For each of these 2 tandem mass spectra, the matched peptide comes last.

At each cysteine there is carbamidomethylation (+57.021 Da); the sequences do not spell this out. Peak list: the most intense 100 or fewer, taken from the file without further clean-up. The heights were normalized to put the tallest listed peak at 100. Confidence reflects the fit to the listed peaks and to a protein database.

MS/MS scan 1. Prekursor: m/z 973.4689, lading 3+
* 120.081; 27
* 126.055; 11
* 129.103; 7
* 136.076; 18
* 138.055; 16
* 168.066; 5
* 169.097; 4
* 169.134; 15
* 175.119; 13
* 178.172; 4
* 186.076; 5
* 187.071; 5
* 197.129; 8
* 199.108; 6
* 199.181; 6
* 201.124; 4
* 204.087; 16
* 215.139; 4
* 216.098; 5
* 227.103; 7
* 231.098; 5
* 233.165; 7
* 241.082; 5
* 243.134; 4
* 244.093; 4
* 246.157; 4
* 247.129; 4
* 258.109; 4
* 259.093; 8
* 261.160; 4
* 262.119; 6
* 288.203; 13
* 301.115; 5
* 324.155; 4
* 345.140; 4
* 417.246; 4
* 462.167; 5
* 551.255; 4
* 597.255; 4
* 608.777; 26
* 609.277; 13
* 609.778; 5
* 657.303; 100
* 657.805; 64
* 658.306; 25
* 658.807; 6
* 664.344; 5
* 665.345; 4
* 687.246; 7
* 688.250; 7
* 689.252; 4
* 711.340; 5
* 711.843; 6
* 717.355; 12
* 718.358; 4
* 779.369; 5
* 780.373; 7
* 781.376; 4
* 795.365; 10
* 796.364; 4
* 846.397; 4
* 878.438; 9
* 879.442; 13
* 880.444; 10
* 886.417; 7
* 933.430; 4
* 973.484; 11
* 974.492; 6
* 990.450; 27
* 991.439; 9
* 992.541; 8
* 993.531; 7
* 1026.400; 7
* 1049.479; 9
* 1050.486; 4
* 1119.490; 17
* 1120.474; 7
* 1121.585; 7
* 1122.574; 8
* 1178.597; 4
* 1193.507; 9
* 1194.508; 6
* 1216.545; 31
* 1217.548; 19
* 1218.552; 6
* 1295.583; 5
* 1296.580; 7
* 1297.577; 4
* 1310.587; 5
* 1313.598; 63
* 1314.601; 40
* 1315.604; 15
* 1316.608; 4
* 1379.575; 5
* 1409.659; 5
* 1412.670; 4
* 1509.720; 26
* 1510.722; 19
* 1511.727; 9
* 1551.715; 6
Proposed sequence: LLSQEEGEYFNVPVPPEGSEGNEELR
Estimated probability: 0.99
Could also be: none found
Peak annotations: 175.119: y1, 288.203: y2, 417.246: y3, 717.355: y6, 846.397: y7, 933.430: y8, 990.450: y9, 1119.490: y10, 1216.545: y11, 608.777: y11(2+), 1313.598: y12, 657.303: y12(2+), 1412.670: y13, 1509.720: y14, 886.417: b8, 1049.479: b9, 1310.587: b11, 1409.659: b12, 1295.583: y12-18, 1296.580: y12-17, 199.181: a2, 169.134: VP-28 internal, 187.071: EG internal, 197.129: VP internal, 199.108: PE-28 internal, 201.124: LS internal, 215.139: EL-28 internal, 216.098: SQ internal, 227.103: PE internal, 231.098: EE-28 internal, 241.082: EE-18 internal, 243.134: EL internal, 244.093: NE internal, 258.109: QE internal, 259.093: EE internal, 262.119: FN internal, 301.115: EGN internal, 324.155: PPE internal, 345.140: SQE internal, 597.255: PPEGSE internal, 120.081: imm(F), 136.076: imm(Y), 609.277: y11(2+) 13C, 609.778: y11(2+) 13C2, 657.805: y12(2+) 13C, 658.306: y12(2+) 13C2, 658.807: y12(2+) 13C3, 718.358: y6 13C, 1050.486: b9 13C, 1217.548: y11 13C, 1218.552: y11 13C2, 1297.577: y12-17 13C, 1314.601: y12 13C, 1315.604: y12 13C2, 1316.608: y12 13C3, 1510.722: y14 13C, 1511.727: y14 13C2

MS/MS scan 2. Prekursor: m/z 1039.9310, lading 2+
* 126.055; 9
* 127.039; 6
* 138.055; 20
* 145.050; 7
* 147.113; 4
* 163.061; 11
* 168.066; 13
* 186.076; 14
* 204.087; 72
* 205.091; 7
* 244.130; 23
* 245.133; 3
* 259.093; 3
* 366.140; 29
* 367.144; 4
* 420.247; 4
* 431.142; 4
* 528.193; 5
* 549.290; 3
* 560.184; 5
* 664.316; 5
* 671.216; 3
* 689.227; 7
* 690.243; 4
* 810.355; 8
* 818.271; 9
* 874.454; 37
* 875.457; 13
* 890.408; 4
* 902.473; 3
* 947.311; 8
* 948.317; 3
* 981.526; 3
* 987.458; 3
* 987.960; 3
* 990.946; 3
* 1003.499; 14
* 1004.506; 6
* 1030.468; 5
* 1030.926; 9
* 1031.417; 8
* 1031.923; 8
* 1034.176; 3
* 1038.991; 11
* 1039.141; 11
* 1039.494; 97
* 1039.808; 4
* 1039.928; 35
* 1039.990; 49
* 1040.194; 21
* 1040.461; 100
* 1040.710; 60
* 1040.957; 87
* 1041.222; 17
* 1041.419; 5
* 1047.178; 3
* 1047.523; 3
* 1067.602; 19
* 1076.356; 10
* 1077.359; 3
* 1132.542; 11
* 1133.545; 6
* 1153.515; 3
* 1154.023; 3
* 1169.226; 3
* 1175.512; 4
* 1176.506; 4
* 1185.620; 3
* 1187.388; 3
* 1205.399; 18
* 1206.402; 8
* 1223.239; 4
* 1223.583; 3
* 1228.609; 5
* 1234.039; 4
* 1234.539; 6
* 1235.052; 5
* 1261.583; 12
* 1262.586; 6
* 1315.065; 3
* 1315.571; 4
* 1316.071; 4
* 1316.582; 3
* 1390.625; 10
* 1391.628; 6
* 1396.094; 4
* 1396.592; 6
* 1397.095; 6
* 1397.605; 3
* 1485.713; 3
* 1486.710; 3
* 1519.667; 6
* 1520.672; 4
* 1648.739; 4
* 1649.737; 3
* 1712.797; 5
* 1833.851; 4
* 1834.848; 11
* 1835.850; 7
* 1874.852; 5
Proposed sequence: DGEEEEEEEEPLDESSVK
Estimated probability: 0.99
Could also be: none found
Peak annotations: 147.113: y1, 420.247: y4, 549.290: y5, 664.316: y6, 874.454: y8, 1003.499: y9, 1132.542: y10, 1261.583: y11, 1390.625: y12, 1519.667: y13, 431.142: b4, 560.184: b5, 689.227: b6, 818.271: b7, 947.311: b8, 1076.356: b9, 1205.399: b10, 671.216: b6-18, 1187.388: b10-18, 1030.926: prec-18(2+), 1039.928: prec(2+), 875.457: y8 13C, 948.317: b8 13C, 1004.506: y9 13C, 1077.359: b9 13C, 1133.545: y10 13C, 1206.402: b10 13C, 1262.586: y11 13C, 1391.628: y12 13C, 1520.672: y13 13C

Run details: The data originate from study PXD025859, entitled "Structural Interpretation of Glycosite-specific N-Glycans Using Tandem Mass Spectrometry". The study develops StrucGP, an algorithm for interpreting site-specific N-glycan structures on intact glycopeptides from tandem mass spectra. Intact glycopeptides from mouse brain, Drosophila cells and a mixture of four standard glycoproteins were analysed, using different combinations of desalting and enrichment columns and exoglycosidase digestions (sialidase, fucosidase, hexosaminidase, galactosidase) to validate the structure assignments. The sample: organism: Mus musculus; material: brain; treatment: sialidase. Protease: trypsin. MS/MS on Orbitrap Fusion Lumos, fragmentation by HCD.